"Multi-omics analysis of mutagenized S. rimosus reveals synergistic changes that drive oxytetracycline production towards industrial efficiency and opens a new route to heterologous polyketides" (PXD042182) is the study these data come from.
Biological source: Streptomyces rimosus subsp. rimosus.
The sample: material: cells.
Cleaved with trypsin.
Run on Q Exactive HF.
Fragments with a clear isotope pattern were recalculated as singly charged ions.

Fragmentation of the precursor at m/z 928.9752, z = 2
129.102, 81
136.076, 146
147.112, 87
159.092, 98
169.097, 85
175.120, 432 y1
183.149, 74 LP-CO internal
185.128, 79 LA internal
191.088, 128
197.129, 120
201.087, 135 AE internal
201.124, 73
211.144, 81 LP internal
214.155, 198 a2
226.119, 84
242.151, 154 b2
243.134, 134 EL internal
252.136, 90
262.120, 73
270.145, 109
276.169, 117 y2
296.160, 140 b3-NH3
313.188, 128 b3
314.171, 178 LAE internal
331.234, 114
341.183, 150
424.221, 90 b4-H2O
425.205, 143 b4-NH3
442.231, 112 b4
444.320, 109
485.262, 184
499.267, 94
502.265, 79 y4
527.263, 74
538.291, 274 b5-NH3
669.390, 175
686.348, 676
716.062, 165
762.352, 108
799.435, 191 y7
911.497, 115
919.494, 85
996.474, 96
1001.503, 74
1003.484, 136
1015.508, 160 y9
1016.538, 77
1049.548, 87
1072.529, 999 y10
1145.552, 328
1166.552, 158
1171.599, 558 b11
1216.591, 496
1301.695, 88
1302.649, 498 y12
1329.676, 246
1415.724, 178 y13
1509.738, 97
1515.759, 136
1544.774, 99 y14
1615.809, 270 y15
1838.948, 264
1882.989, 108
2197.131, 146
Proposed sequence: QLAELMVGSELPSPETR (confidence 99%)
Modified residues: none | Formula: C79H133N21O28S | Theoretical neutral mass: 1855.9350 Da | Intensity explained: 49% | Backbone bonds with an ion: 11 of 16 | Neutral mass: 1855.936 Da | Residues whose order the peaks leave open: Q1-L2, M6-V7, S9-E10, P12-S13, P14-E15